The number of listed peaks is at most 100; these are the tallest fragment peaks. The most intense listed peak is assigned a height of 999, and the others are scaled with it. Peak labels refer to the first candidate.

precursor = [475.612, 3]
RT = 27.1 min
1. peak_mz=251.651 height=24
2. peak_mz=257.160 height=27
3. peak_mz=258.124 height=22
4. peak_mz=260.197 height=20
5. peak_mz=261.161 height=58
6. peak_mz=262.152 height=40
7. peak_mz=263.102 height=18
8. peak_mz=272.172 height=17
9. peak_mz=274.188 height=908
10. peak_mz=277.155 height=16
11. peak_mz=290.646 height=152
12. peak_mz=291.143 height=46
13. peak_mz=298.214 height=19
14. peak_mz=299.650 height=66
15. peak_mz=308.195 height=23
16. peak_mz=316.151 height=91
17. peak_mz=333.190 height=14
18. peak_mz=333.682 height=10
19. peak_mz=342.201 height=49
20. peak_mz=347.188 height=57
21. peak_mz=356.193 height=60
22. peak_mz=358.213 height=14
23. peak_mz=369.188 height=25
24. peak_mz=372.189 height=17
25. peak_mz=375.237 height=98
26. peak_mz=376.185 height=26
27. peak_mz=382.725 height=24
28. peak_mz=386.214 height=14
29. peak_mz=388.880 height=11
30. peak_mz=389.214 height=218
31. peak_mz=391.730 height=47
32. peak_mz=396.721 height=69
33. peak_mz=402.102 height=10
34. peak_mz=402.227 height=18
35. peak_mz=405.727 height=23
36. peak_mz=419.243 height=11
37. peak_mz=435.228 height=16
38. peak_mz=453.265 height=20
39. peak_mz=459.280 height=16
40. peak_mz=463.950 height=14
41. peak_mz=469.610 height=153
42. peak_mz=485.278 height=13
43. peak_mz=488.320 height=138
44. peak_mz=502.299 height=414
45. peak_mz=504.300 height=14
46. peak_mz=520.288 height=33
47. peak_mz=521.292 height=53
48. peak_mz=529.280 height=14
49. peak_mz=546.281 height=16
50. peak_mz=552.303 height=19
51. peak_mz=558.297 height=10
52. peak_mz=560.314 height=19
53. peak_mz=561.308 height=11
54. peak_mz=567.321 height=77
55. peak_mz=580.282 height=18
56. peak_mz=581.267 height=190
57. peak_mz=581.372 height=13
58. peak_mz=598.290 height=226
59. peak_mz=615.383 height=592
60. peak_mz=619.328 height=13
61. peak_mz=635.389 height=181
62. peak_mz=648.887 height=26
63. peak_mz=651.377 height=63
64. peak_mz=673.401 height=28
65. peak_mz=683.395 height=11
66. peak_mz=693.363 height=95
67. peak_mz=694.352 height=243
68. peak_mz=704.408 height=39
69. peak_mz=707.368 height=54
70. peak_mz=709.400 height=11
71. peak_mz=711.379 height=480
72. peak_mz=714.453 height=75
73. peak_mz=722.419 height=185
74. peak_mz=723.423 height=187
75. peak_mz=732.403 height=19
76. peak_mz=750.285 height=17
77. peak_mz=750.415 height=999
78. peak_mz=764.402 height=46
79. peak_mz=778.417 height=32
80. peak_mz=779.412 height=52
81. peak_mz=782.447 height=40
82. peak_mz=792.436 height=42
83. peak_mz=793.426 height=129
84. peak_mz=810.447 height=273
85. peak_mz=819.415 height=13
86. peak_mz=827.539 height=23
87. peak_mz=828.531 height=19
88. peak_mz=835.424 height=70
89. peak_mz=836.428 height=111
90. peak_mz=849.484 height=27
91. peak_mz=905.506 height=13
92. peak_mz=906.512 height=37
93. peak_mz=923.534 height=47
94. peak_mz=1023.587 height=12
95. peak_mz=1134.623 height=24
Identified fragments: 274.188: y2 +VR, 389.214: y3 +D, 502.299: y4 +L, 251.651: y4++, 615.383: y5 +L, 308.195: y5++, 714.453: y6 +V, 827.539: y7 +L, 648.887: y11++, 386.214: b3 +QTR, 598.290: b5 +PD, 299.650: b5++, 711.379: b6 +L, 356.193: b6++, 810.447: b7 +V, 405.727: b7++, 923.534: b8 +L, 257.160: y2-NH3, 372.189: y3-NH3, 369.188: b3-NH3, 580.282: b5-H2O, 581.267: b5-NH3, 290.646: b5-H2O++, 693.363: b6-H2O, 694.352: b6-NH3, 347.188: b6-H2O++, 792.436: b7-H2O, 793.426: b7-NH3, 396.721: b7-H2O++, 906.512: b8-NH3, 453.265: b8-H2O++, 1134.623: b10-NH3, 567.321: b10-H2O++, 782.447: a7, 469.610: p-H2O+++, 342.201: internal LLD
Plausible peptides:
1. QTRPDLVLLDVR, 99%
Modifications: none | Monoisotopic mass: 1423.8147 Da | Intensity explained: 61% | Protein match: Response regulator FrzZ (frzZ, Q1D4V4) | Location: 211-222 | Protein's organism: Myxococcus xanthus | Neutral mass: 1423.814 Da
Apparently also in the isolation window: LLAYLTVR, 2+, precursor 474.80. Ions: 298.214: b3, 375.237: y3, 488.320: y4, 722.419: y6

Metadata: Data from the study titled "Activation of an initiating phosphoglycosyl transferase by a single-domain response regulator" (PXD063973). Sample organism: Myxococcus xanthus DK 1622. Conditions of this sample: strain: DK1622 background; material: cells. Proteolytic enzyme: trypsin. The instrument in this experiment was Orbitrap Exploris 480; ions were fragmented by HCD.